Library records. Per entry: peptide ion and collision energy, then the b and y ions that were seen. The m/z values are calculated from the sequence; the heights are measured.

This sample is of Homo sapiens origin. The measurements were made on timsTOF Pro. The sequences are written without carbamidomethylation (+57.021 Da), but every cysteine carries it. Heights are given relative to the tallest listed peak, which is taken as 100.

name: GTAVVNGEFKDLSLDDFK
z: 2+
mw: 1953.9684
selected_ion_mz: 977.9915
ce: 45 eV
ions:
- [230.1135, 39, "b3"]
- [294.1812, 78, "y2"]
- [329.1819, 100, "b4"]
- [409.2082, 58, "y3"]
- [428.2504, 34, "b5"]
- [524.2351, 43, "y4"]
- [542.2933, 26, "b6"]
- [599.3148, 23, "b7"]
- [637.3192, 65, "y5"]
- [724.3512, 45, "y6"]
- [728.3574, 25, "b8"]
- [837.4352, 29, "y7"]
- [875.4258, 51, "b9"]
- [952.4622, 42, "y8"]
- [1080.5571, 31, "y9"]
- [1118.5476, 33, "b11"]
- [1227.6256, 76, "y10"]
- [1231.6317, 10, "b12"]
- [1413.6897, 64, "y12"]
- [1527.7325, 29, "y13"]

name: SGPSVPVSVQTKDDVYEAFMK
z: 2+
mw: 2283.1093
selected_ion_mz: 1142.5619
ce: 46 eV
ions:
- [329.1456, 58, "b4"]
- [425.2217, 70, "y3"]
- [428.2140, 100, "b5"]
- [496.2588, 65, "y4"]
- [624.3351, 30, "b7"]
- [625.3014, 55, "y5"]
- [810.4356, 28, "b9"]
- [887.4332, 51, "y7"]
- [1039.5419, 89, "b11"]
- [1117.4871, 31, "y9"]

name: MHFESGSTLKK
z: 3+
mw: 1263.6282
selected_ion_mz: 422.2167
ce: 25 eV
ions:
- [269.1067, 100, "b2"]
- [275.2078, 66, "y2"]
- [317.2001, 47, "y6(2+)"]
- [388.2918, 18, "y3"]
- [416.1751, 95, "b3"]
- [489.3395, 39, "y4"]
- [545.2177, 37, "b4"]
- [576.3715, 30, "y5"]
- [632.2497, 33, "b5"]
- [633.3930, 40, "y6"]
- [689.2712, 18, "b6"]
- [720.4250, 50, "y7"]
- [849.4677, 30, "y8"]
- [996.5360, 67, "y9"]

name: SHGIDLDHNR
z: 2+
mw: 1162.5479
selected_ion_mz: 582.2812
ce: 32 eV
ions:
- [225.0982, 88, "b2"]
- [282.1197, 51, "b3"]
- [289.1619, 93, "y2"]
- [395.2037, 69, "b4"]
- [426.2208, 63, "y3"]
- [510.2307, 100, "b5"]
- [623.3148, 36, "b6"]
- [654.3318, 34, "y5"]
- [738.3417, 16, "b7"]
- [769.3588, 48, "y6"]
- [882.4428, 19, "y7"]
- [939.4643, 40, "y8"]

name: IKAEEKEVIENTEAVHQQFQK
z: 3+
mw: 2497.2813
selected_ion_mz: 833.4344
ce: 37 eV
ions:
- [242.1863, 42, "b2"]
- [313.2234, 30, "b3"]
- [408.2116, 38, "y6(2+)"]
- [442.2660, 16, "b4"]
- [457.7458, 51, "y7(2+)"]
- [464.2609, 38, "b8(2+)"]
- [493.2643, 35, "y8(2+)"]
- [520.8030, 30, "b9(2+)"]
- [550.2984, 79, "y4"]
- [571.3086, 27, "b5"]
- [585.3243, 83, "b10(2+)"]
- [608.3094, 36, "y10(2+)"]
- [678.3569, 30, "y5"]
- [692.8696, 81, "b12(2+)"]
- [699.4036, 31, "b6"]
- [729.8522, 31, "y12(2+)"]
- [786.3943, 88, "y13(2+)"]
- [792.9094, 100, "b14(2+)"]
- [815.4159, 68, "y6"]
- [828.4462, 34, "b7"]
- [835.9285, 14, "y14(2+)"]
- [842.4436, 32, "b15(2+)"]
- [900.4498, 13, "y15(2+)"]
- [910.9731, 75, "b16(2+)"]
- [914.4843, 69, "y7"]
- [927.5146, 16, "b8"]
- [964.4973, 14, "y16(2+)"]
- [975.0024, 45, "b17(2+)"]
- [985.5214, 14, "y8"]
- [1029.0186, 52, "y17(2+)"]
- [1040.5986, 13, "b9"]
- [1093.5398, 27, "y18(2+)"]
- [1112.5659, 26, "b19(2+)"]
- [1114.5640, 57, "y9"]
- [1129.0583, 84, "y19(2+)"]
- [1169.6412, 34, "b10"]
- [1176.5951, 68, "b20(2+)"]

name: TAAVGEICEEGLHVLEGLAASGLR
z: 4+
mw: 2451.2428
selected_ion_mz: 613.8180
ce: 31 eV
ions:
- [244.1292, 75, "b3"]
- [288.2030, 35, "y2"]
- [343.1976, 45, "b4"]
- [344.2110, 44, "y7(2+)"]
- [345.2245, 32, "y3"]
- [400.2191, 9, "b5"]
- [432.2565, 38, "y4"]
- [503.2936, 32, "y5"]
- [529.2617, 10, "b6"]
- [574.3307, 100, "y6"]
- [611.8488, 43, "y12(2+)"]
- [642.3457, 8, "b7"]
- [684.3167, 8, "b13(2+)"]
- [696.9016, 22, "y14(2+)"]
- [744.4363, 17, "y8"]
- [790.3929, 28, "b15(2+)"]
- [825.9441, 8, "y16(2+)"]
- [873.4789, 16, "y9"]
- [905.9595, 42, "y17(2+)"]
- [986.5629, 8, "y10"]
- [1055.5334, 34, "y20(2+)"]